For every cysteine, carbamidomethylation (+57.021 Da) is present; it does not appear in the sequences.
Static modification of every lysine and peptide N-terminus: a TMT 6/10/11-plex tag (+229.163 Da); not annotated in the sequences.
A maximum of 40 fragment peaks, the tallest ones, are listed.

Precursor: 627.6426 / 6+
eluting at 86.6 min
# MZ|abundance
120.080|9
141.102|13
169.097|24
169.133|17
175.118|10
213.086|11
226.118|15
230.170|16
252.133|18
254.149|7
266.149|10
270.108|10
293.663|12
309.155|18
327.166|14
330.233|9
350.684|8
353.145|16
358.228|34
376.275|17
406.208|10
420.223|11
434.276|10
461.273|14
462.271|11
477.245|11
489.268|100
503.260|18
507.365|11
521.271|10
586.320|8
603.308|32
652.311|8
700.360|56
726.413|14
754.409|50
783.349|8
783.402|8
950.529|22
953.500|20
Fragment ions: 175.118 is y(1) +R | 603.308 is y(5) | 700.360 is y(6) +P | 350.684 is y(6)²⁺ | 358.228 is b(2) +GA | 489.268 is b(3) +M | 586.320 is b(4) +P | 754.409 is b(6) +PA | 950.529 is b(8) +PV | 783.402 is y(7)-H3PO4 | 953.500 is y(9)-H3PO4 | 330.233 is a(2) | 461.273 is a(3) | 726.413 is a(6) | 141.102 is PA-CO internal | 169.097 is PA internal | 213.086 is PD internal | 226.118 is PAG internal | 252.133 is PPG internal | 266.149 is PPA internal | 270.108 is PDG internal | 327.166 is PAGT internal | 420.223 is PAPPG internal | 462.271 is PPAPV internal | 521.271 is PPGPAT internal | 230.170 is whole tag
Top candidate: GAMPPAPVPAGTPAPPGPATMMPDGTLGLT[+79.9663]PPTTER
P(correct): 90%
Modified residues: phosphorylation on T30
Theoretical neutral mass: 3759.8278 Da
Precursor mass error: -4.2 ppm
Share of listed intensity explained: 76%
Bonds covered: 8 of 35
Protein match: Non-POU domain-containing octamer-binding protein (NONO, Q15233)
Protein positions: 399-434
Species: Homo sapiens
Residues the ladder does not order: G1-A2, P5-A6, P7-V8, P9-T30, P32-E35

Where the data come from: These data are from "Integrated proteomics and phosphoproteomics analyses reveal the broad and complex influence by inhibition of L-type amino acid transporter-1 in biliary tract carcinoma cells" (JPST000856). Species of origin: Homo sapiens. Protease used: trypsin. MS used: Q Exactive.